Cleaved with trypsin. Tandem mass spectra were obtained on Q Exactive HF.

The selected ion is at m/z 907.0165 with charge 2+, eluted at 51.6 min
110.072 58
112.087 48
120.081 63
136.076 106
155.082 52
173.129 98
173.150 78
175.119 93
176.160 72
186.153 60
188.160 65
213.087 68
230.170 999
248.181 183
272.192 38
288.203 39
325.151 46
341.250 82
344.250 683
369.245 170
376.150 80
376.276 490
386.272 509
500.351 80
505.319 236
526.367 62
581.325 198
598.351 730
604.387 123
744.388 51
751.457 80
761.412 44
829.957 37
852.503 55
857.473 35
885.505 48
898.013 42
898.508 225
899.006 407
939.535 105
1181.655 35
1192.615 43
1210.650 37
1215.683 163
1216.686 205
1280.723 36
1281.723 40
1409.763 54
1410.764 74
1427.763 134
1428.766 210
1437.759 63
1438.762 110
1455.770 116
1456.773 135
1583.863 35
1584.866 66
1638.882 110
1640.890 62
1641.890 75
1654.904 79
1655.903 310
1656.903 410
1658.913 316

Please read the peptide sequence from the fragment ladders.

The neutral mass calculated from the precursor m/z 907.0165 and charge 2+ is 1812.018 Da.

y ladder from the C-terminus, baseline water + proton = 19.018:
y1 376.276: +357.258 = K(+229.16)
y2 505.319: +129.043 = E
y3 604.387: +99.068 = V
y4 751.457: +147.070 = F
y5 852.503: +101.046 = T
y6 939.535: +87.032 = S
y8 1215.683: +276.148 = a mass that would fit L/I + Y
y10 1427.763: +212.080 = a mass that would fit D + P
The last y ion falls 385.26 short of MH+, which corresponds to R with the terminal +229.16

Here is the b series, read from the N-terminus and starting from a proton (1.007):
b1 386.272: +385.265 = R with the terminal +229.16
b3 598.351: +212.079 = a mass that would fit D + P
b4 761.412: +163.061 = Y
b 1437.759: +676.347 = an unread stretch
Spacing between the final b ion and MH+ minus water: 357.26 = K(+229.16)

b 761.412 plus y 939.535 differs from the neutral mass plus two protons by 113.09 = L/I

The steps fix [TMT6plex]-R<212.079>YLSTFVEK[TMT6plex], where a mass stands for residues that they leave open. Leu and Ile weigh the same, so both are written L.

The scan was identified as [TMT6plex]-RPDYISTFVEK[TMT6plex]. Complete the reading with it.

The gap of 212.079 is PD, calculated 212.080.
Whole peptide: calculated 1812.019 Da, measured 1812.018.

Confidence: confident
Fragment assignments:
- 376.28: y1
- 505.32: y2
- 604.39: y3
- 751.46: y4
- 852.50: y5
- 939.54: y6
- 1215.68: y8
- 1427.76: y10
- 386.27: b1
- 598.35: b3
- 761.41: b4
- 1437.76: b10
- 1409.76: y10-H2O
- 581.33: b3-NH3
- 744.39: b4-NH3
- 857.47: b5-NH3
- 1192.62: b8-NH3
- 898.01: prec-H2O 2+
- 898.51: prec-NH3 2+
- 376.15: PDY internal
- 112.09: imm. R-NH3
- 120.08: imm. F
- 136.08: imm. Y
- 230.17: whole tag
- 899.01: prec-NH3 2+ isotope
- 1216.69: y8 isotope
- 1410.76: y10-H2O isotope
- 1428.77: y10 isotope
- 1438.76: b10 isotope